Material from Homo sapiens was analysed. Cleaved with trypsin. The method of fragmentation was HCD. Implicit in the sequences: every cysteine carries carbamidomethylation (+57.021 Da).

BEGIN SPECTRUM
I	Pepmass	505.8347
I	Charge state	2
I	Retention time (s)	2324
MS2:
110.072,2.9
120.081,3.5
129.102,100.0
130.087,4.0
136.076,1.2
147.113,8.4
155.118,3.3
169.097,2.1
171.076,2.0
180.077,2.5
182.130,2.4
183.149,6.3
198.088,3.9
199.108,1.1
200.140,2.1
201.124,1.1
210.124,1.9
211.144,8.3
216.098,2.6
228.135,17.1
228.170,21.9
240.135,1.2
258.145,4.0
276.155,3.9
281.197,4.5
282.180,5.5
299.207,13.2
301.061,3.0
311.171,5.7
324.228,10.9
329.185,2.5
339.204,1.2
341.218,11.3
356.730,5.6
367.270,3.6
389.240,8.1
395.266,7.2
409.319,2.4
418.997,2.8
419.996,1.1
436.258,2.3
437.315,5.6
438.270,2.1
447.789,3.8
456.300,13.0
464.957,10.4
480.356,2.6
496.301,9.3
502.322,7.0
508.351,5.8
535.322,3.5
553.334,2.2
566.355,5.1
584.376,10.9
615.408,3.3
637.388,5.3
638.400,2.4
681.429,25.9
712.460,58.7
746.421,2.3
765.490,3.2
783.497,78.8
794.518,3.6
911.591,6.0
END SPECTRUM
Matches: {"VKAPLLLQ(+0.98)K": 0.99}
Mods: deamidation on Q8
Mass error: +1.3 ppm
Share of listed intensity explained: 69%
Species: Homo sapiens
Precursor neutral mass: 1009.655 Da
Peak annotations:
mz,ion
147.113,y1
276.155,y2
389.240,y3
502.322,y4
615.408,y5
712.460,y6
356.730,y6²⁺
783.497,y7
911.591,y8
456.300,y8²⁺
228.170,b2
299.207,b3
129.102,y1-H2O
130.087,y1-NH3
258.145,y2-H2O
447.789,y8-NH3²⁺
211.144,b2-NH3
281.197,b3-H2O
282.180,b3-NH3
169.097,internal AP
200.140,internal KA
324.228,internal PLL
395.266,internal APLL
437.315,internal PLLL
566.355,internal PLLLQ(+0.98)